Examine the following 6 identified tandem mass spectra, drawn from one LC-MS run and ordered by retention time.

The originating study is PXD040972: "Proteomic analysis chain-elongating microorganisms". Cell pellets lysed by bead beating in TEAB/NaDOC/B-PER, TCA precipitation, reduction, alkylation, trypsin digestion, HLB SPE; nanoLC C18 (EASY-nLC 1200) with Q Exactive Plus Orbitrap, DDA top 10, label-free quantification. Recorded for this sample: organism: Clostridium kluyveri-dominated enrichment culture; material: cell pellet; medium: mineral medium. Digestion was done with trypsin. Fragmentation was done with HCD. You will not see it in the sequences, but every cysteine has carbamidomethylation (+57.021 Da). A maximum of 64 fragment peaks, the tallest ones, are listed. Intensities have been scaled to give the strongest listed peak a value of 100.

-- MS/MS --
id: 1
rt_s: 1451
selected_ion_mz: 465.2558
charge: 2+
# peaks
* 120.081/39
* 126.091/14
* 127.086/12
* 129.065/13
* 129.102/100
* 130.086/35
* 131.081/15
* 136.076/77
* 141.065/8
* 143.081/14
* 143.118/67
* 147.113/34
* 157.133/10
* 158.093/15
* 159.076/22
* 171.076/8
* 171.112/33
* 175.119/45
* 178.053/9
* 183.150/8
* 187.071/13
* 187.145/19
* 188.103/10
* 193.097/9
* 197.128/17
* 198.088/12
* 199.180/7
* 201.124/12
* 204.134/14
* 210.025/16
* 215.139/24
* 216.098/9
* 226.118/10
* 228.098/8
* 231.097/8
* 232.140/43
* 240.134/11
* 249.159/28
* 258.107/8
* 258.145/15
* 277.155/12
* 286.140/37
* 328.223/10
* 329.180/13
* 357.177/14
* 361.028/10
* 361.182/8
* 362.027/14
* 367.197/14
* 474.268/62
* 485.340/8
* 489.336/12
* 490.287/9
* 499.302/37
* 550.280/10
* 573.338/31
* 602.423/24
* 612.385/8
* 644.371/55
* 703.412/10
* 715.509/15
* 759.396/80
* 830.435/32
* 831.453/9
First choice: VADAVIEGR (confidence 0.99)
Monoisotopic mass: 928.4978 Da
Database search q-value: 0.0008
Fragment assignments: 175.12 [y1]; 232.14 [y2]; 361.18 [y3]; 474.27 [y4]; 573.34 [y5]; 644.37 [y6]; 759.40 [y7]; 830.44 [y8]; 171.11 [b2]; 286.14 [b3]; 357.18 [b4]; 158.09 [y1-NH3]; 143.12 [a2]; 258.15 [a3]; 329.18 [a4]; 258.11 [internal ADA]

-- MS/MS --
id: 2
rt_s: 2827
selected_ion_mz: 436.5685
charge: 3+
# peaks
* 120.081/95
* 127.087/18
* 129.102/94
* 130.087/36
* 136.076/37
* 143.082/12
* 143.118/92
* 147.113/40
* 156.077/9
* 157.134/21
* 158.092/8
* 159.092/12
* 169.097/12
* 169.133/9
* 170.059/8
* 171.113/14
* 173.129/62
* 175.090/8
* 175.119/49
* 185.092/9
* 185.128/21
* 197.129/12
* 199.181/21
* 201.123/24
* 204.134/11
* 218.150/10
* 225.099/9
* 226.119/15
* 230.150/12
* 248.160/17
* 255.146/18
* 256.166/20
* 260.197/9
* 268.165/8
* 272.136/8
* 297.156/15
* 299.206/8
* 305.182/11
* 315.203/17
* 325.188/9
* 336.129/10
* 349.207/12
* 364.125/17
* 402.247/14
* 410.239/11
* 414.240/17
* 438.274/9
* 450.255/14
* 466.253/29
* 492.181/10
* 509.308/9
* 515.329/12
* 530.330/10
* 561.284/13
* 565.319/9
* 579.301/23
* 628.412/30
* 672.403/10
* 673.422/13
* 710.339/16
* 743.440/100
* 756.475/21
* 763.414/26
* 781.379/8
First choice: LAAATVAMETTTK (confidence 0.99)
Monoisotopic mass: 1306.6803 Da
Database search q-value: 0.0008
Fragment assignments: 147.11 [y1]; 248.16 [y2]; 349.21 [y3]; 450.26 [y4]; 579.30 [y5]; 710.34 [y6]; 781.38 [y7]; 185.13 [b2]; 256.17 [b3]; 129.10 [y1-H2O]; 130.09 [y1-NH3]; 230.15 [y2-H2O]; 561.28 [y5-H2O]; 410.24 [b5-H2O]; 509.31 [b6-H2O]; 157.13 [a2]

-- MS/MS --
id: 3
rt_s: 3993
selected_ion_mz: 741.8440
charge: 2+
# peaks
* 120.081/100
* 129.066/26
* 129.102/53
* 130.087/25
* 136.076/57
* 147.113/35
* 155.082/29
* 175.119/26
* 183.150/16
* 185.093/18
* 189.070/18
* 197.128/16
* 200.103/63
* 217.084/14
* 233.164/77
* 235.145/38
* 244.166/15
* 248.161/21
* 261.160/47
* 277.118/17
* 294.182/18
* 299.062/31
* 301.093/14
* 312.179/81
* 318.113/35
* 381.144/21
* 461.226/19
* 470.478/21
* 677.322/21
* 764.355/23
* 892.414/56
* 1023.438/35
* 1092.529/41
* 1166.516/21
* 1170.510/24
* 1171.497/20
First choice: GAALFSMYTNDHR (confidence 0.98)
Monoisotopic mass: 1481.6721 Da
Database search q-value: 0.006
Fragment assignments: 175.12 [y1]; 312.18 [y2]; 1023.44 [y8]; 1170.51 [y9]; 129.07 [b2]; 200.10 [b3]; 1171.50 [b11]; 120.08 [F immonium]; 136.08 [Y immonium]

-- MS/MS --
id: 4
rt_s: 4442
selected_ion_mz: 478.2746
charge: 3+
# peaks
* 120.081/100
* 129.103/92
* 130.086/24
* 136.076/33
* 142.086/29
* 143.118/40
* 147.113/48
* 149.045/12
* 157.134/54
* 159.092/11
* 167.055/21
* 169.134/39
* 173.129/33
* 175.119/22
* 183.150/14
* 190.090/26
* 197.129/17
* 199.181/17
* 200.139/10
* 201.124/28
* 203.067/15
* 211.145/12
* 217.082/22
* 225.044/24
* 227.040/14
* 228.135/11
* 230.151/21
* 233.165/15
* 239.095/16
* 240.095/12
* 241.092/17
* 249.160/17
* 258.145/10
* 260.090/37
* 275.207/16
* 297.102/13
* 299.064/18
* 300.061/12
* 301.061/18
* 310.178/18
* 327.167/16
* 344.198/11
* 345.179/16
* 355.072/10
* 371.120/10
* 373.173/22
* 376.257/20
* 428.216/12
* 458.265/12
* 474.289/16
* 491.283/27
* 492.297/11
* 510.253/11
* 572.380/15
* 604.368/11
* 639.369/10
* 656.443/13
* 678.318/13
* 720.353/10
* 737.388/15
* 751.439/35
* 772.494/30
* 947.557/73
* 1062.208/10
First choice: LSDGIPVFIDTKK (confidence 0.99)
Monoisotopic mass: 1431.7973 Da
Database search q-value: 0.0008
Fragment assignments: 147.11 [y1]; 275.21 [y2]; 376.26 [y3]; 491.28 [y4]; 604.37 [y5]; 751.44 [y6]; 947.56 [y8]; 201.12 [b2]; 373.17 [b4]; 129.10 [y1-H2O]; 130.09 [y1-NH3]; 173.13 [a2]; 345.18 [a4]; 260.09 [internal SDG]; 344.20 [internal PVF]; 458.27 [internal IDTK]; 120.08 [F immonium]

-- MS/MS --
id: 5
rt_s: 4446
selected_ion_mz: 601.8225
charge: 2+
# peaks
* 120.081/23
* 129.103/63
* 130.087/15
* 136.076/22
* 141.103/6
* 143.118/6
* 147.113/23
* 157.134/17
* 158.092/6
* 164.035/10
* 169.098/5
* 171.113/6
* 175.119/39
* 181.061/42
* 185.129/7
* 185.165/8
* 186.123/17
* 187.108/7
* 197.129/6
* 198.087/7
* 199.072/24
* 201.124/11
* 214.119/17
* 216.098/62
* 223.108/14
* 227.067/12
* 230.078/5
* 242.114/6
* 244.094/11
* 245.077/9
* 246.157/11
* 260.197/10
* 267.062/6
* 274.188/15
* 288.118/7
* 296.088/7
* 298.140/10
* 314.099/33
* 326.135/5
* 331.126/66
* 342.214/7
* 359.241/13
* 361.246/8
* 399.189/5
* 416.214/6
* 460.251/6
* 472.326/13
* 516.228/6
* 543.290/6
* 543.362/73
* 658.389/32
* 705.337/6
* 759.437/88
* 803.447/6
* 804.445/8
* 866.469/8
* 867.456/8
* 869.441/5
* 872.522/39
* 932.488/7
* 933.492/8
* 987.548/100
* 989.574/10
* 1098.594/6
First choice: SQDITDALLAR (confidence 0.99)
Monoisotopic mass: 1201.6303 Da
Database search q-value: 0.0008
Fragment assignments: 175.12 [y1]; 246.16 [y2]; 359.24 [y3]; 472.33 [y4]; 543.36 [y5]; 658.39 [y6]; 759.44 [y7]; 872.52 [y8]; 987.55 [y9]; 216.10 [b2]; 331.13 [b3]; 158.09 [y1-NH3]; 342.21 [y3-NH3]; 198.09 [b2-H2O]; 199.07 [b2-NH3]; 314.10 [b3-NH3]; 157.13 [internal AL-CO]; 185.13 [internal AL]; 244.09 [internal QD]; 288.12 [internal TDA]

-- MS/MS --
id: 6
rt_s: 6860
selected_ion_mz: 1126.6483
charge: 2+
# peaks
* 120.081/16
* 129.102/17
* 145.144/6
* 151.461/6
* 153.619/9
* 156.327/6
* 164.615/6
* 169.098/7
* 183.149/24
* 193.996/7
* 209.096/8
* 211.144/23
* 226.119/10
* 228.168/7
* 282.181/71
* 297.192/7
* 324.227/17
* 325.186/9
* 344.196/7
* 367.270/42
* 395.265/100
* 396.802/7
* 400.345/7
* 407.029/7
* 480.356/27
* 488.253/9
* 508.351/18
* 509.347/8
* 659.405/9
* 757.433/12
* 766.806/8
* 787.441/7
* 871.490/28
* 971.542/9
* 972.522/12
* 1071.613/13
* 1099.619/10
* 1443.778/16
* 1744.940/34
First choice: LPIAIPAGVTFTVTPDNVVTVK (confidence 0.90)
Monoisotopic mass: 2251.2828 Da
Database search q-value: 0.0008
Fragment assignments: 659.41 [y6]; 871.49 [y8]; 972.52 [y9]; 1071.61 [y10]; 1744.94 [y17]; 211.14 [b2]; 324.23 [b3]; 395.27 [b4]; 508.35 [b5]; 129.10 [y1-H2O]; 228.17 [y2-H2O]; 183.15 [a2]; 367.27 [a4]; 480.36 [a5]; 169.10 [internal PA]; 226.12 [internal PAG]; 282.18 [internal PIA]; 325.19 [internal PAGV]; 120.08 [F immonium]